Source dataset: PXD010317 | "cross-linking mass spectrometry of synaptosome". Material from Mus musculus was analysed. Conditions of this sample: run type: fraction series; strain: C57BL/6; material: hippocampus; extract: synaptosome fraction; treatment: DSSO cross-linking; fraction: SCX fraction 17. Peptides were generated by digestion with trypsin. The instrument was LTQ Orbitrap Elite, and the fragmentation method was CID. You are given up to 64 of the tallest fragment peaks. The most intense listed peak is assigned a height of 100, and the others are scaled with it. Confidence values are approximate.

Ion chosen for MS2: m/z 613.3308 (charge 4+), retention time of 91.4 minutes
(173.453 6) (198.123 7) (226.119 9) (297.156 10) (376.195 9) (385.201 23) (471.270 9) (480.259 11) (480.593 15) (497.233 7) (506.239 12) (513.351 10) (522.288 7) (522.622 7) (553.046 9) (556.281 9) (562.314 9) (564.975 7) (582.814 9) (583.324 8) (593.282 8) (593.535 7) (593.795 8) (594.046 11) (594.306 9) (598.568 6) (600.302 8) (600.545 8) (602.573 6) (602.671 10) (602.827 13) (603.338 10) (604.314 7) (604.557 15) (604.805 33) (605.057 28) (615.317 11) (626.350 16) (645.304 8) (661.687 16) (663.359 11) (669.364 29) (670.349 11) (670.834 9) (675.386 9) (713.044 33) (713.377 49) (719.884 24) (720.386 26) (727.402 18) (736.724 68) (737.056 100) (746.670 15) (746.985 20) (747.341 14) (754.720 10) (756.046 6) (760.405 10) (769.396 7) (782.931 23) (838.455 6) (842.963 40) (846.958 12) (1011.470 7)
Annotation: y4 at 513.351 | y10++ at 583.324 | y12++ +AL at 675.386 | y14++ +SQ at 782.931 | y14+++ at 522.288 | y15++ +Q at 846.958 | y15+++ at 564.975 | y16+++ +L at 602.671 | y17+++ +A at 626.350 | y18+++ +E at 669.364 | y19+++ +M at 713.044 | y20+++ +A at 736.724 | y21+++ +A at 760.405 | b6 at 645.304 | y15-NH3++ at 838.455 | b2-NH3 at 226.119 | b3-NH3 at 297.156 | y14+++ isotope at 522.622 | y19+++ isotope at 713.377 | y20+++ isotope at 737.056
Peptide call: K[+43.0058]AAMEALQSQALHATSQQPLRK - 50%; alternatively [+43.0058]-KAAMEALQSQALHATSQQPLRK - 35%
The doubt is over which residue is modified.